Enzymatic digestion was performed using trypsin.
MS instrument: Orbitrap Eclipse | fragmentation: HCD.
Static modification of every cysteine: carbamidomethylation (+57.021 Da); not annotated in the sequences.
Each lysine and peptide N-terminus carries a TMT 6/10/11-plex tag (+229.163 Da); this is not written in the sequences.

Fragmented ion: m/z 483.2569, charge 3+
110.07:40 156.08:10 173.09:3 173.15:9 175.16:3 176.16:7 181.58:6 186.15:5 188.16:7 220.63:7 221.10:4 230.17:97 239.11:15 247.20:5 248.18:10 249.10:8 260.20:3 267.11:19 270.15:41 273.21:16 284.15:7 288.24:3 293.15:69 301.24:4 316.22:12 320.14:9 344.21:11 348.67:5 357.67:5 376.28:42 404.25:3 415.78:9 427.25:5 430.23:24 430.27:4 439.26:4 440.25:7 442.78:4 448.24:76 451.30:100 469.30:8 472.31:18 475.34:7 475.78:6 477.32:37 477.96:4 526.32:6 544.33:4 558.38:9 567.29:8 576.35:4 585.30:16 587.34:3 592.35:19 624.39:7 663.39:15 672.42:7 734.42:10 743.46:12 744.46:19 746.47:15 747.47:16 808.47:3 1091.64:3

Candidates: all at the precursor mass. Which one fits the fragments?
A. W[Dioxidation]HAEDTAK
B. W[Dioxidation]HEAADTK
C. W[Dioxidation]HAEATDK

Candidate B: W[Dioxidation]HEAADTK. How many b and y ions does each candidate match? 5 for A, 9 for B and 6 for C.

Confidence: probable
Peak identities: y1 376.28 | y2 477.32 | y3 592.35 | y4 663.39 | y5 734.42 | b1 448.24 | b2 585.30 | b2++ 293.15 | b3++ 357.67 | b2-H2O 567.29 | b2-H2O++ 284.15 | b3-H2O++ 348.67 | imm. H 110.07 | cleaved tag 230.17